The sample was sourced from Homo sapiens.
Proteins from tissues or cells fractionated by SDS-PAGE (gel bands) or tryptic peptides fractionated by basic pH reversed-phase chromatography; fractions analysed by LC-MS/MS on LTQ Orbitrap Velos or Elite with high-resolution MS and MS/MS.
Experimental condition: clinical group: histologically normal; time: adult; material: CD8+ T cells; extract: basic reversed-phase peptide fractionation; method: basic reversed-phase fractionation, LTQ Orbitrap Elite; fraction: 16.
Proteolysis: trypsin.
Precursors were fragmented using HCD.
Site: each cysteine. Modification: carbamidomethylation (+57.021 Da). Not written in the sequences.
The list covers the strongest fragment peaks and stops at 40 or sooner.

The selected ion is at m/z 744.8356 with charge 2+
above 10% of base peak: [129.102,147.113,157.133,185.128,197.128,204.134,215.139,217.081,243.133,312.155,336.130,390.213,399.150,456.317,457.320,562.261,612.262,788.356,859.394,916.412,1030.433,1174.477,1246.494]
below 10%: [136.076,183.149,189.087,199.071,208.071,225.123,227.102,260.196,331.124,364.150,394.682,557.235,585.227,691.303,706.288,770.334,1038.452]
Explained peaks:
y7: 788.356
a2: 215.139
y3: 390.213
internal PEGD: 399.150
y5: 562.261
b2: 243.133
y9: 916.412
b3-18: 312.155
y1-18: 129.102
y2: 204.134
internal SE: 217.081
y8: 859.394
b6-18: 612.262
y1: 147.113
b2-18: 225.123
internal SE-18: 199.071
y6: 691.303
internal PEGDW: 585.227
internal PE: 227.102
y7^2: 394.682
internal SE-28: 189.087
internal SEN: 331.124
Hits:
1. ELSENGAPEGDWGK - 99%
Modifications: none
Chemical formula: C63H93N17O25
Theoretical neutral mass: 1487.6529 Da
Share of listed intensity explained: 67%
Protein: SH2 domain-containing protein 3C (SH2D3C, Q8N5H7)
Organism: Homo sapiens
Precursor neutral mass: 1487.657 Da
Stretches of unproven order: E1-L2, S3-N5, G10-D11